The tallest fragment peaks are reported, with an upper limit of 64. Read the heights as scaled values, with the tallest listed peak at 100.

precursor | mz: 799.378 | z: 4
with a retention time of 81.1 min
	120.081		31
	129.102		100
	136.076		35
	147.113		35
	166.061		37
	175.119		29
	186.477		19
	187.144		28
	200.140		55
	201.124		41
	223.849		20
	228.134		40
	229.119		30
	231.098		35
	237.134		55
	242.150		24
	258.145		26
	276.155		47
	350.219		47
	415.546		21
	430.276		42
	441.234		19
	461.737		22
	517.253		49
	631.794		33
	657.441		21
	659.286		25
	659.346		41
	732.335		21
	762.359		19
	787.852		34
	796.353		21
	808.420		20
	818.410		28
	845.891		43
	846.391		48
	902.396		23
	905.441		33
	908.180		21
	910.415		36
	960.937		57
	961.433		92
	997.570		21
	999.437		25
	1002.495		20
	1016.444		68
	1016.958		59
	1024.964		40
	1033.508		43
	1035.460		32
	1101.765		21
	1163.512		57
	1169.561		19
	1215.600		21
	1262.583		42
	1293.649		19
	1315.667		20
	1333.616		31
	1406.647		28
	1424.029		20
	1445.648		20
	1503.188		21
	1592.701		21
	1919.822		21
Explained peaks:
- y1 +K, 147.113
- y2 +E, 276.155
- y8, 1035.460
- y9 +Q, 1163.512
- y10 +V, 1262.583
- y10++, 631.794
- y11 +A, 1333.616
- y13++ +EE, 796.353
- y14++ +V, 845.891
- y15++ +E, 910.415
- y16++ +T, 960.937
- y17++ +Q, 1024.964
- b2++ +KK, 129.102
- b7, 818.410
- b8 +S, 905.441
- b9 +Q, 1033.508
- b9++, 517.253
- y2-H2O, 258.145
- y12-NH3, 1445.648
- y17-NH3++, 1016.444
- int VQ-CO, 200.140
- int LS, 201.124
- int VQ, 228.134
- int DL, 229.119
- int TE, 231.098
- int QL, 242.150
- y14++ iso1, 846.391
- y16++ iso1, 961.433
Putative peptide: KKM[+15.9949]DADLSQLQTEVEEAVQEC[+57.0215]RNAEEK
How sure: high, 99%
Mods: oxidation on M3 and carbamidomethylation on C21; Elemental formula: C129H216N38O52S2; Explained intensity: 55%; Bond coverage: 15 of 26; Protein: Myosin-7 (MYH7, P12883); Protein's organism: Homo sapiens; Precursor neutral mass: 3193.483 Da

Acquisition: The sample under study is from Homo sapiens. Digestion protease: trypsin. Note that fragmentation was by HCD.